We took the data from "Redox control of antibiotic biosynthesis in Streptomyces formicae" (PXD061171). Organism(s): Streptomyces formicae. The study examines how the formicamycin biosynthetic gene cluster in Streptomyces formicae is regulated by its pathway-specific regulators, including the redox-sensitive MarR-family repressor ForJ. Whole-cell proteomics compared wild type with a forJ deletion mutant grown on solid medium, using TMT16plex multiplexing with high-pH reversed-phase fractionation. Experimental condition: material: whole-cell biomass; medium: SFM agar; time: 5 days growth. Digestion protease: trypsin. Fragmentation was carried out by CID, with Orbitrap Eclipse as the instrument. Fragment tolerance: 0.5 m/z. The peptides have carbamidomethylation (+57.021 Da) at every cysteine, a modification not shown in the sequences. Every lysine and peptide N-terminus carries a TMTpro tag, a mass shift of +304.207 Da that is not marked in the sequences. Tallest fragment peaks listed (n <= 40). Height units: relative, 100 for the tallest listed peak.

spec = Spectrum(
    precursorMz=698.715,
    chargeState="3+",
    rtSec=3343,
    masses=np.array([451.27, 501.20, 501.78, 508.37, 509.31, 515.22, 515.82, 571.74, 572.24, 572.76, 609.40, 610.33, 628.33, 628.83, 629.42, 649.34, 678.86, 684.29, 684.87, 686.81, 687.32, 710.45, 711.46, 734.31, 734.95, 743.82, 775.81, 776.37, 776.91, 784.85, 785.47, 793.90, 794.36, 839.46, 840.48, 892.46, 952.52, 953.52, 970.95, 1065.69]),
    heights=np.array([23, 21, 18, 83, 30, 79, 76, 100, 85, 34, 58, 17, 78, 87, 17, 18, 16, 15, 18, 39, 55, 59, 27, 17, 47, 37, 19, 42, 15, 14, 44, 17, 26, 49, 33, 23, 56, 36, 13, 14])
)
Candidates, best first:
1. TQDENHLLETTGK: 0.99
Modifications: only the fixed ones
Formula: C77[13C]14H150N20[15N]4O31
Monoisotopic mass: 2093.1250 Da
Matched intensity: 55%
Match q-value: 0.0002
Taxon: Streptomyces formicae
Order taken from the database: T1-D3, E4-N5
Fragment annotation: y1 at 451.27 | y2 at 508.37 | y2 13C at 509.31 | b6++ at 515.22 | b7++ at 571.74 | y3 at 609.40 | y3 13C at 610.33 | b8++ at 628.83 | b3 at 649.34 | y4 at 710.45 | y4 13C at 711.46 | b10++ at 743.82 | b11++ at 794.36 | y5 at 839.46 | y5 13C at 840.48 | b5 at 892.46 | y6 at 952.52 | y6 13C at 953.52 | y7 at 1065.69